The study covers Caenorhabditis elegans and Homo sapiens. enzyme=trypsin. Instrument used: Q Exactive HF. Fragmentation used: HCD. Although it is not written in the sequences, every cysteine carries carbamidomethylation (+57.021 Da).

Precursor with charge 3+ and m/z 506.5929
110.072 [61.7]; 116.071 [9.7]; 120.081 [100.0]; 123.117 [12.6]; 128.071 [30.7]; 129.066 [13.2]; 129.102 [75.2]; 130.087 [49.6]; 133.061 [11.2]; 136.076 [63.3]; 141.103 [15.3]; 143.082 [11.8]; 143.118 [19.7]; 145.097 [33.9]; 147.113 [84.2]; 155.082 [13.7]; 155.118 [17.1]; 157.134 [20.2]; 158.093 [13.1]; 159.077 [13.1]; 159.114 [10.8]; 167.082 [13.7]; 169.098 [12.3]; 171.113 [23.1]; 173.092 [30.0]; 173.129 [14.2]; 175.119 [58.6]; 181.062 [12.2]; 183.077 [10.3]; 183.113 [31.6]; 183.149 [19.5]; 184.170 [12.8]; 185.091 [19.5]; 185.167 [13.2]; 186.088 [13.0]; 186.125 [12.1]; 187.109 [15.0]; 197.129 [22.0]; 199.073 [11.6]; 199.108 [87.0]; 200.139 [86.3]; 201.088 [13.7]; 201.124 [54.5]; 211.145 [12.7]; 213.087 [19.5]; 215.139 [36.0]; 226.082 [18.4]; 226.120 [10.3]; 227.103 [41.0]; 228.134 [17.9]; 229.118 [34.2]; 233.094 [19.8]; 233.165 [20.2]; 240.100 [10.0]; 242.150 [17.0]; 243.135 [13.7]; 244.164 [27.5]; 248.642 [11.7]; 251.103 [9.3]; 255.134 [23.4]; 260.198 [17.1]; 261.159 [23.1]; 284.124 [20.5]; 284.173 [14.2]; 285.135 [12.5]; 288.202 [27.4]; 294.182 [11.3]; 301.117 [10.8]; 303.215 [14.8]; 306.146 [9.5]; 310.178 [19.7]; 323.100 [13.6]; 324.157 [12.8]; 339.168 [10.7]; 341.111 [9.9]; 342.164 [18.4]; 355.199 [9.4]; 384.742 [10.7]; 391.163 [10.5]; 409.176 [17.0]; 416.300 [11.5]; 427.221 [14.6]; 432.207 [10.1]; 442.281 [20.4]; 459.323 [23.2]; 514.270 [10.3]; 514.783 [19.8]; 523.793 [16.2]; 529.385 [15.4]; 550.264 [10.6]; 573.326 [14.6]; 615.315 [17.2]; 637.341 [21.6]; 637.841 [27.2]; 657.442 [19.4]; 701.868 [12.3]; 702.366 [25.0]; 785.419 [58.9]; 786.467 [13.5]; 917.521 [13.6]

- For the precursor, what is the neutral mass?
  It is 1516.757 Da, since (m/z − 1.00728) × 3 gives that value.

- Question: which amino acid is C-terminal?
  Lysine, i.e. K.

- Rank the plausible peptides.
  ENDIEMEQLIRK (very strong)

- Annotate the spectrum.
  129.102 y1-H2O+
130.087 y1-NH3+
147.113 y1+
200.139 y3-NH3++
226.082 b2-H2O+
303.215 y2+
341.111 b3-H2O+
384.742 y6-H2O++
416.300 y3+
514.783 y8-H2O++
523.793 y8++
529.385 y4+
637.841 y10++
657.442 y5+
917.521 y7+

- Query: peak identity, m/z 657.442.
  m/z 657.442 corresponds to y5+, i.e. the last 5 residues (QLIRK), charge 1+.

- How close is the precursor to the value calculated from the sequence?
  +0.9 ppm, based on a calculated m/z of 506.5925.

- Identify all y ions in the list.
  y1, y2, y3, y4, y5, y7, y8 and y10.

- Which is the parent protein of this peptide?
  Enoyl-CoA Hydratase (ech-8, O17761, Caenorhabditis elegans), residues 318 to 329.